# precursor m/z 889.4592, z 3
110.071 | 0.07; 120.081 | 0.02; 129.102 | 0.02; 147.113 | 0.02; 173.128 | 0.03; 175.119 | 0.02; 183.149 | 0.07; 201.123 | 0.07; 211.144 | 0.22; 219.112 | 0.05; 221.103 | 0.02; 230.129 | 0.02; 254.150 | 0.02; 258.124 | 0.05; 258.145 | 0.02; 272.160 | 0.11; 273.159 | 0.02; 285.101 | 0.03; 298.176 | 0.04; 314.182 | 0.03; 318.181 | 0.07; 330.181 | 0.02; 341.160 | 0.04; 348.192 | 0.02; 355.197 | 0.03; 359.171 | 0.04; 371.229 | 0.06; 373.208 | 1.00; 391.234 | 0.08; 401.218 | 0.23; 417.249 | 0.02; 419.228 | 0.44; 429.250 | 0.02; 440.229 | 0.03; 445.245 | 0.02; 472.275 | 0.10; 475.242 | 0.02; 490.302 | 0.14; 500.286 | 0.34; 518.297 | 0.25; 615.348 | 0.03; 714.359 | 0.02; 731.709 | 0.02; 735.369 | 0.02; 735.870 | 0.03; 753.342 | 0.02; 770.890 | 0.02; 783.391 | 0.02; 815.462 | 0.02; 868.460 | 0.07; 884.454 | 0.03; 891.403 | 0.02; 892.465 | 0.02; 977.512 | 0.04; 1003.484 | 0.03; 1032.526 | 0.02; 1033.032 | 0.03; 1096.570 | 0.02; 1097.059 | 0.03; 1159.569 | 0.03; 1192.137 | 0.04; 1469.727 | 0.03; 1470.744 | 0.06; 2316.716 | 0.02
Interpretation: AWTVQQGIK(gg)APAAAGVIHSDFEQK
Confidence: 90%
Formula: C119H184N34O36 | Monoisotopic mass: 2665.3612 Da | Explained intensity: 14% | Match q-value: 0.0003 | Taxon: Phaffia rhodozyma | Precursor neutral mass: 2665.356 Da
Annotated peaks:
- 147.11: y1
- 753.34: y6
- 1003.48: y8
- 1159.57: y10
- 1469.73: y14
- 735.37: y14^2+
- 770.89: y15^2+
- 258.12: b2
- 359.17: b3
- 714.36: b6
- 884.45: b8
- 129.10: y1-H2O
- 258.15: y2-NH3
- 1032.53: y19-NH3^2+
- 1096.57: y20-NH3^2+
- 341.16: b3-H2O
- 440.23: b4-H2O
- 230.13: a2
- 110.07: Imm-H
- 120.08: Imm-F
- 735.87: y14^2+ isotope
- 1033.03: y19-NH3^2+ isotope

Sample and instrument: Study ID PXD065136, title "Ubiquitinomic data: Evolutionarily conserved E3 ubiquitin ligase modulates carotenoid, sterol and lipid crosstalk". Sampled organism(s): Phaffia rhodozyma. Sample conditions: strain: CBS 6938; genotype: wild type; material: cells; time: 12 h culture; extract: K-ε-GG ubiquitin remnant peptide enrichment. Protease: trypsin. Instrument and fragmentation method: Q Exactive HF-X, HCD.